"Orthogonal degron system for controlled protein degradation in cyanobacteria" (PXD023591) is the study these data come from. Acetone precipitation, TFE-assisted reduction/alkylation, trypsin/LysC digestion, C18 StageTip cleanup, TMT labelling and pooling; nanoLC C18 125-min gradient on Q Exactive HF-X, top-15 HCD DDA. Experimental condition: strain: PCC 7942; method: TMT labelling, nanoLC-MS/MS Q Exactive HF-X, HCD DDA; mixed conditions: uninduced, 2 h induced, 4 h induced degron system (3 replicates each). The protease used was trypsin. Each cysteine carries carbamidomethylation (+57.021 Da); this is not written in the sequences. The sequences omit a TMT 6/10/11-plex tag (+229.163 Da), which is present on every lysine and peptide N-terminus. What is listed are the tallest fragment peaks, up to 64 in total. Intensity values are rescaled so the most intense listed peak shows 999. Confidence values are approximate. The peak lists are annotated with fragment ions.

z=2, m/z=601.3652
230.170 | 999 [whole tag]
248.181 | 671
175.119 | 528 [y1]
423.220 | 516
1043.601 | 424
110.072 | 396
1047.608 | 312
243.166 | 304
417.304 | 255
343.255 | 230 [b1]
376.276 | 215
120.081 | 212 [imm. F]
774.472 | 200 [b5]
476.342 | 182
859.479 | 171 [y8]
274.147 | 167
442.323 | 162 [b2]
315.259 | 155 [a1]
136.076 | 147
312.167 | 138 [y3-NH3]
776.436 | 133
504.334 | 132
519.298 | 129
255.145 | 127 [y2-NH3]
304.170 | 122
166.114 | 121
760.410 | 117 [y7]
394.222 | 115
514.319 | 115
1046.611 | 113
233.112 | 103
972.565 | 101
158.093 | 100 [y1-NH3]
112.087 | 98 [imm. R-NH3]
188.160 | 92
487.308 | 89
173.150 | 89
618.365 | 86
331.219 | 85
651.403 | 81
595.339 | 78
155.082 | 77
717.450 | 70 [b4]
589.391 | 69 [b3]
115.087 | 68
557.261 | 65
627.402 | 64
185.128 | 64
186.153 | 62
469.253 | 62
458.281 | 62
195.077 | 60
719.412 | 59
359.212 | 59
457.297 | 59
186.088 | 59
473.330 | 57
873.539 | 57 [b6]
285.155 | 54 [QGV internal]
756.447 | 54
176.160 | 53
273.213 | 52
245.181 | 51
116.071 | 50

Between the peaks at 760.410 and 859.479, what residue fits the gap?
The observed gap, 99.069, agrees with the residue mass of valine (V), 99.068.

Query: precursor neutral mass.
The value is 1200.716 Da, the product of (m/z − 1.00728) and 2.

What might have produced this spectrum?
LVFQGVGPR
Match probability: 99%

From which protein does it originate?
Cobalamin synthesis protein cobW-like (Synpcc7942_0827, Q31Q10), residues 299 to 307; number of other genes with the same peptide: 1.

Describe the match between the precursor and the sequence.
Against the calculated m/z of 601.3664, the error is -1.9 ppm.